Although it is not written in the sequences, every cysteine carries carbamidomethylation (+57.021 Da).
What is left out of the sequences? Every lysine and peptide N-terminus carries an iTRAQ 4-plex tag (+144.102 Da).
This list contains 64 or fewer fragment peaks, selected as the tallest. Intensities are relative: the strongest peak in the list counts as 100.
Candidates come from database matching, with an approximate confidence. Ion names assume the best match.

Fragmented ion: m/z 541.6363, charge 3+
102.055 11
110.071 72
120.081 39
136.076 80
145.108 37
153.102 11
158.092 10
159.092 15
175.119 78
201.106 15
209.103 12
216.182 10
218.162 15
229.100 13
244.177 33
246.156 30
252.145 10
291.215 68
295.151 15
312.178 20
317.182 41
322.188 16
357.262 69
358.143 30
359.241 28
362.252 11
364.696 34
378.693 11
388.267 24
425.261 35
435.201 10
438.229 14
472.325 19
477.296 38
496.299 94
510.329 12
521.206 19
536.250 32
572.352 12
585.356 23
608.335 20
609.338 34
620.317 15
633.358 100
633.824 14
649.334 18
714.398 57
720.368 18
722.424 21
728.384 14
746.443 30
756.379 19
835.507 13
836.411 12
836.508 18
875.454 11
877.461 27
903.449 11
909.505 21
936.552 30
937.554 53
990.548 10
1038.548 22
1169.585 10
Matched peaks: 102.055 [immonium E], 110.071 [immonium H], 136.076 [immonium Y], 145.108 [intact tag], 158.092 [y1-NH3], 175.119 [y1], 201.106 [int PM-CO], 209.103 [int HA], 216.182 [a1], 229.100 [int PM], 244.177 [b1], 295.151 [y2-NH3], 312.178 [y2], 317.182 [y5 2+], 322.188 [int LHA], 357.262 [b2], 358.143 [int PME], 425.261 [y3], 496.299 [y4], 521.206 [int PMEY], 585.356 [b4], 633.358 [y5], 633.824 [y10 2+], 714.398 [b5], 746.443 [y6], 877.461 [b6], 909.505 [y7], 990.548 [b7], 1038.548 [y8], 1169.585 [y9]
Ranked matches:
* VIPMEYLHAIHR 0.99
Modifications: only the fixed ones
Monoisotopic mass: 1621.8885 Da
Cleavages seen: 11 of 11
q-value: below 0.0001
From protein: Thymidine kinase 2, mitochondrial (Tk2, Q9R088)
Location: 208-219
Observed mass: 1621.887 Da
Stretches of unproven order: none

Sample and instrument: organism=Mus musculus. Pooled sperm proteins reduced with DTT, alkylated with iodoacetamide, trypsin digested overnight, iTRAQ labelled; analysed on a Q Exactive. Recorded for this sample: material: sperm; itraq mix: Cmtm4 knockout and wild type. Peptides were produced with trypsin as the protease. For these measurements the instrument was Q Exactive.